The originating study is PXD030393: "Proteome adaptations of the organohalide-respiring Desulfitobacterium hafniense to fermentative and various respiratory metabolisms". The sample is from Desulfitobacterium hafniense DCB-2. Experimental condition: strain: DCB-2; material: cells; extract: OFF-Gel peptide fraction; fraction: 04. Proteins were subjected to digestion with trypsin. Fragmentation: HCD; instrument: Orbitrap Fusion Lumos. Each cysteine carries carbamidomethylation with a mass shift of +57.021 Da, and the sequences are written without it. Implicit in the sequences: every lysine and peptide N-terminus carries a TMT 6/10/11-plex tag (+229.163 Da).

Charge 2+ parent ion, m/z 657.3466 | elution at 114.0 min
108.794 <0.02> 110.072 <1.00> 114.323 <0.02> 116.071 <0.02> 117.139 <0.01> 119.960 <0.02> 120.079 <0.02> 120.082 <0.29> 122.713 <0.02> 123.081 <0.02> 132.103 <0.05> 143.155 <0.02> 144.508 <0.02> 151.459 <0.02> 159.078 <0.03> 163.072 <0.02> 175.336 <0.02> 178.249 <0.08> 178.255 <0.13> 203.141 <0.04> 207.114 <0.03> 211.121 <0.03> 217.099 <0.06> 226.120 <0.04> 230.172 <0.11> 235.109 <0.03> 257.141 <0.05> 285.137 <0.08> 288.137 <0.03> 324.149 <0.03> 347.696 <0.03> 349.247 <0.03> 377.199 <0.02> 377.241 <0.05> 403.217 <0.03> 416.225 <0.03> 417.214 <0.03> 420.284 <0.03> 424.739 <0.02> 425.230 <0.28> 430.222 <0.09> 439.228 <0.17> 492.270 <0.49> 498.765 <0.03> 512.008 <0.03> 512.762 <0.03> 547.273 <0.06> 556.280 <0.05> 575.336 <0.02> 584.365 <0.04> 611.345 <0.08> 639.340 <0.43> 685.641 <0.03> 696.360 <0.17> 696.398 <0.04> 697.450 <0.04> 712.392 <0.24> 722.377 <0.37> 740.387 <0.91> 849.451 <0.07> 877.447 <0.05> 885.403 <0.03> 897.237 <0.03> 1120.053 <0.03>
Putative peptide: FDFTHFSAL, probability 0.99
Elemental formula: C61[13C]4H89N12[15N]O16 | Precursor error: +10.0 ppm | Matched intensity: 76% | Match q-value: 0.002 | Organism: Desulfitobacterium hafniense | Order not fixed by the main ion series: none
Annotated peaks: 110.07 -> immonium H, 120.08 -> immonium F, 132.10 -> y1, 159.08 -> internal SA, 203.14 -> y2, 207.11 -> internal FS-CO, 217.10 -> internal FS-H2O, 230.17 -> whole tag, 235.11 -> internal FS, 257.14 -> internal HF-CO, 285.14 -> internal HF, 349.25 -> a1, 377.24 -> b1, 430.22 -> b5-H2O++, 439.23 -> b5++, 492.27 -> b2, 512.76 -> b6++, 547.27 -> b7-H2O++, 556.28 -> b7++, 611.35 -> a3, 639.34 -> b3, 712.39 -> a4, 722.38 -> b4-H2O, 740.39 -> b4, 849.45 -> a5, 877.45 -> b5